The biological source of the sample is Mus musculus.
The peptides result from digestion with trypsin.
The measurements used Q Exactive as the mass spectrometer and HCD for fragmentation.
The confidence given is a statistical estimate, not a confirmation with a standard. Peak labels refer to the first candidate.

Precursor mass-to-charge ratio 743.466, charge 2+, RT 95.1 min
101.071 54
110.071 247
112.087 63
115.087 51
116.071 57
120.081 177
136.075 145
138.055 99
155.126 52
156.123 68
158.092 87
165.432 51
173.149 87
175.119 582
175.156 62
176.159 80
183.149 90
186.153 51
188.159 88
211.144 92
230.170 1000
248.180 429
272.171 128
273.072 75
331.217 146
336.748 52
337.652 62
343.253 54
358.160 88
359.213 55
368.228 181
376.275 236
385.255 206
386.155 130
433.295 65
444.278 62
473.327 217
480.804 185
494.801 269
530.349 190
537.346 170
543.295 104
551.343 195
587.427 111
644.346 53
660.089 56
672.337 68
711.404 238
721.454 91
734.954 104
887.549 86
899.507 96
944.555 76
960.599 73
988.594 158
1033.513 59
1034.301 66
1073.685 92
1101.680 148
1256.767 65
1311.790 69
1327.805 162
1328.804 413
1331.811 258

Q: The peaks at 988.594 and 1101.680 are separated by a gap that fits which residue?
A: Spacing 113.086 -> leucine or isoleucine (L/I), residue mass 113.084.

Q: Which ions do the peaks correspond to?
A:
175.119 → y1 +R
385.255 → y3 +PL
899.507 → y7
587.427 → b1 +(+229.16)-K(+229.16)
887.549 → b3 +WN
988.594 → b4 +T
494.801 → b4 2+
1101.680 → b5 +I
551.343 → b5 2+
158.092 → y1-NH3
368.228 → y3-NH3
960.599 → a4
1073.685 → a5
734.954 → precursor-NH3 2+
112.087 → imm R-NH3
230.170 → cleaved tag

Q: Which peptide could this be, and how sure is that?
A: (+229.16)-K(+229.16)WNTIPLR
Match probability: 0.95
Next best: none

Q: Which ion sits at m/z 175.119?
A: The identity of the m/z 175.119 peak is y1: the last residue (R), charge 1+.